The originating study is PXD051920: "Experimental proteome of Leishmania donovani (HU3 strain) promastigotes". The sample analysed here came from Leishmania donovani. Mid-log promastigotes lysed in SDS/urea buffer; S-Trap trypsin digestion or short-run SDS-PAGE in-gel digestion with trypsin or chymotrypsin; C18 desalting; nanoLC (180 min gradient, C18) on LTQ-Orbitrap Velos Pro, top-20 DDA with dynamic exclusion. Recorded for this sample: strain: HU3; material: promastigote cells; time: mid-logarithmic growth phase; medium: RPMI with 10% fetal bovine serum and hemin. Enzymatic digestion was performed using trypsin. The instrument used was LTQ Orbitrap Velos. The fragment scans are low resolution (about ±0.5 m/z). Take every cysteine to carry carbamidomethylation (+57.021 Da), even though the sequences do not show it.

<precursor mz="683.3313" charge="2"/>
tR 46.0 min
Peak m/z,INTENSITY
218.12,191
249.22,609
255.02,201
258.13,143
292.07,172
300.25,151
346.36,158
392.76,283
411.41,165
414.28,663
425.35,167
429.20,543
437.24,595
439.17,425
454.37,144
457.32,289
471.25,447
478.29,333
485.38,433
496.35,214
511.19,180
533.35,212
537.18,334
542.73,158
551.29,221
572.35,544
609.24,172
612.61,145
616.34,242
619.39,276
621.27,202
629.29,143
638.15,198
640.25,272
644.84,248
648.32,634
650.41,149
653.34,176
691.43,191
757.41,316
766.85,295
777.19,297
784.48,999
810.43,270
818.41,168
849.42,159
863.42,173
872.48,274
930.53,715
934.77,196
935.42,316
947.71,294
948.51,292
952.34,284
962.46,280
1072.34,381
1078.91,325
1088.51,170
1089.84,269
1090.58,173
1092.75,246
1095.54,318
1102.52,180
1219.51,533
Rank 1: IYCGN(deam)GQSAPVAK
Confidence: 0.98
Close rivals: nothing close
Chemical formula: C58H92N16O20S
Mass error: +6.3 ppm
Intensity explained: 25%
Bond coverage: 8 of 12
Observed mass: 1364.648 Da
Interpreted peaks:
y2 +AK	218.12
y4 +PV	414.28
y5 +A	485.38
y6 +S	572.35
y8 +GQ	757.41
y9 +N(deam)	872.48
b3 +IYC	437.24
b5 +GN(deam)	609.24
b9	952.34
b12 +PVA	1219.51
b8-H2O	863.42
a2	249.22